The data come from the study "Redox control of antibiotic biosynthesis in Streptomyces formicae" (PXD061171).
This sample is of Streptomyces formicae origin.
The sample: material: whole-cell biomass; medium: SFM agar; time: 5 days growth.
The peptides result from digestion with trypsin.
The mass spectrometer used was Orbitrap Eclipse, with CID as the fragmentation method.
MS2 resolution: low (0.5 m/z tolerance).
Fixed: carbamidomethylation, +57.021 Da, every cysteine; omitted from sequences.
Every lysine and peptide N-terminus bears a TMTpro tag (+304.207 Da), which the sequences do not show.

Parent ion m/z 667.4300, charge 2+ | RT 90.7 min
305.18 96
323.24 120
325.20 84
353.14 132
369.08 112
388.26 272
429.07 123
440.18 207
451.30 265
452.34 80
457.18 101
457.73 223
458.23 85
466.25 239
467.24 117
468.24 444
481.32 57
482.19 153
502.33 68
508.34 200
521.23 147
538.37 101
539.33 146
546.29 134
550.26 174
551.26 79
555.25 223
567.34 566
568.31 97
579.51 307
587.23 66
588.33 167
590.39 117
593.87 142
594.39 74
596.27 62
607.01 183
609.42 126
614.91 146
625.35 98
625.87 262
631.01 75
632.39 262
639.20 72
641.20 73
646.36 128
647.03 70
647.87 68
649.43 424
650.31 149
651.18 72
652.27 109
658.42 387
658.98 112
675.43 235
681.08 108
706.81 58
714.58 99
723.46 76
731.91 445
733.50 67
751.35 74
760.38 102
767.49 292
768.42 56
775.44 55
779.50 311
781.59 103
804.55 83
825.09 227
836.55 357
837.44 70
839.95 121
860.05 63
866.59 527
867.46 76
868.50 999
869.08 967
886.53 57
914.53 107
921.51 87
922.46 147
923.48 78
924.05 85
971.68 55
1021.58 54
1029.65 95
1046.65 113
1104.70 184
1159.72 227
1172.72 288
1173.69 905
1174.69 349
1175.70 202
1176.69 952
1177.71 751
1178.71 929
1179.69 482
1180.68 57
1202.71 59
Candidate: YVVLGPLLR
Confidence: firm
Close rivals: none
Mods: only the fixed ones | Formula: C58[13C]7H109N13[15N]2O14 | Precursor mass error: +0.0 ppm | Bond coverage: 6 of 8 | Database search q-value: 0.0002 | Protein match: 1-acyl-sn-glycerol-3-phosphate acyltransferase (KY5_0352, A0A291Q0W2) | Location: 8-16 | Organism: Streptomyces formicae | Neutral mass: 1332.845 Da
Identified fragments: 567.34 b_2, 866.59 y_8, 468.24 b_1, 658.42 parent-H2O 2+, 836.55 b_5, 779.50 b_4, 767.49 y_7, 1159.72 b_8, 555.25 y_5, 539.33 a_2, 1046.65 b_7, 538.37 y_5-NH3, 568.31 b_2 isotope, 867.46 y_8 isotope, 837.44 b_5 isotope, 481.32 y_4-NH3, 768.42 y_7 isotope